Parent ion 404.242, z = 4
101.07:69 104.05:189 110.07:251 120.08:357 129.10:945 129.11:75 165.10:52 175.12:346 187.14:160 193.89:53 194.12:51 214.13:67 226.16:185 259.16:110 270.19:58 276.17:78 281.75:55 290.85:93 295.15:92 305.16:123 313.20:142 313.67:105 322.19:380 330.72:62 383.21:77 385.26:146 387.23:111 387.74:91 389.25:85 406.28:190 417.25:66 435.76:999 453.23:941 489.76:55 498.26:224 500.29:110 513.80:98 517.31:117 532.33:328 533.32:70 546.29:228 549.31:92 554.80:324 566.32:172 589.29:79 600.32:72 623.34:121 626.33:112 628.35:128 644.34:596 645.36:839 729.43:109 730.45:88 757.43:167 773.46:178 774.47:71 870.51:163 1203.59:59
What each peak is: {"y1 +R": 175.12, "y3 +IE": 417.25, "y4 +E": 546.29, "y5 +V": 645.36, "y6 +K": 773.46, "y6++": 387.23, "y7 +P": 870.51, "y7++": 435.76, "y7+++": 290.85, "y9++ +GV": 513.80, "y10++ +A": 549.31, "b3 +KLF": 389.25, "b4 +Q": 517.31, "b4++": 259.16, "b4-NH3": 500.29, "b6-NH3": 628.35, "imm(Q)": 101.07, "imm(F)": 120.08, "imm(R)": 129.11}
Rank 1: KLFQAGVPKVEIER
Assignment confidence: 99%
Mods: none
Molecular formula: C74H124N20O20
Theoretical neutral mass: 1612.9301 Da
Intensity explained: 37%
Bond coverage: 9 of 13
Protein match: Small ribosomal subunit protein uS3 (rpsC, A0A8S0XVA3)
Protein positions: 45-58
Stretches of unproven order: K1-F3, G6-V7, I12-E13
Probably co-isolated: TLRDTGLMFR (3+), giving y2 322.19, y3 453.23, y4 566.32, y5 623.34, b6 644.34, b7 757.43

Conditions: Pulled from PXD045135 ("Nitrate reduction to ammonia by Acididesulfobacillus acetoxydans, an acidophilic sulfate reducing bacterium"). The sample was taken from Acididesulfobacillus acetoxydans. Recorded for this sample: strain: DSM 29876; material: cells; medium: anoxic basal medium with glycerol and yeast extract; time: mid-exponential phase; treatment: sulfate as electron acceptor (20 mM sulfate). The protease here was trypsin. Run on Orbitrap Exploris 480, fragmented with HCD.